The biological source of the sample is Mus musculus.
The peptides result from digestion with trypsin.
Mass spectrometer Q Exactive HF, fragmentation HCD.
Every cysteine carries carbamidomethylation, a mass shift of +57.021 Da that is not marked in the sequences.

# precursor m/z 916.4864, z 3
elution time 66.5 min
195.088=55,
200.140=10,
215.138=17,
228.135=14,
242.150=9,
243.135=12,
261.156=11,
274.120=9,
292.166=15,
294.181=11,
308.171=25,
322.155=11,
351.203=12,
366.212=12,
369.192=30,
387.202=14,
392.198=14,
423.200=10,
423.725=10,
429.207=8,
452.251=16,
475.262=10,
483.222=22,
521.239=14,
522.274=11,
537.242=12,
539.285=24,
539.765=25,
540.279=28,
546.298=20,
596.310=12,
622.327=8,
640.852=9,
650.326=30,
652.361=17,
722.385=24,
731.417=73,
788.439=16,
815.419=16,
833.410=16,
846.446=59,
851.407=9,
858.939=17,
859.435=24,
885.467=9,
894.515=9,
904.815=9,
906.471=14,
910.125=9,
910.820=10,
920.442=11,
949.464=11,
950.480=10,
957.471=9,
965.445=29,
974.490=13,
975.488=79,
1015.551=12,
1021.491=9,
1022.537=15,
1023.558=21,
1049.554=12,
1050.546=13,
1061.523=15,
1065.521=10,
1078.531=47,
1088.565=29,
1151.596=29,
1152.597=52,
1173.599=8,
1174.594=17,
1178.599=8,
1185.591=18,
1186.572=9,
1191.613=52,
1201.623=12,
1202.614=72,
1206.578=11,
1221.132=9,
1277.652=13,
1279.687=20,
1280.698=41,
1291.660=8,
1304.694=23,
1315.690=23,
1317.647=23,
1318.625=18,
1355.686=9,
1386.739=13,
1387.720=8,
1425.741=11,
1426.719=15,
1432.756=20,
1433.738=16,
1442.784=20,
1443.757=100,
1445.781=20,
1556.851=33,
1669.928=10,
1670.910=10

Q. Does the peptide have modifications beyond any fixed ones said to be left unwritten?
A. Yes, it has deamidation on N19.

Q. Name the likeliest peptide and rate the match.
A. GHLDNISNNLLIGAINIEN[Deamidated]GKANSVR
Estimated confidence: 0.99
Other possibilities: none

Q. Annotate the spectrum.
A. b2 195.088, int. KA 200.140, int. IE-28 215.138, int. NI 228.135, int. IGA 242.150, int. IE 243.135, b3 308.171, y7^2 366.212, b4 423.200, y8^2 423.725, int. NISN 429.207, y4 475.262, b9^2 483.222, b5 537.242, b10^2 539.765, y5 546.298, b11^2 596.310, b6 650.326, y14^2 722.385, y7 731.417, y8 846.446, b8 851.407, p-17^3 910.820, y9-18 957.471, b9 965.445, y9 975.488, y20^2 1049.554, b10 1078.531, y10 1088.565, b11-18 1173.599, b11-17 1174.594, y11-17 1185.591, b11 1191.613, y11 1202.614, b12 1304.694, y12 1315.690, y13 1386.739, y14-18 1425.741, y14-17 1426.719, b14 1432.756, y14 1443.757, y15 1556.851, y16 1669.928

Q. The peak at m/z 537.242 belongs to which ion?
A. m/z 537.242 corresponds to b5, i.e. the first 5 residues (GHLDN), charge 1+.

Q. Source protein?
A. Aconitate hydratase, mitochondrial (Aco2, Q99KI0), residues 608 to 633.

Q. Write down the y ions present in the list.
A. y4, y5, y7, y8, y9, y10, y11, y12, y13, y14, y15, y16 and y20.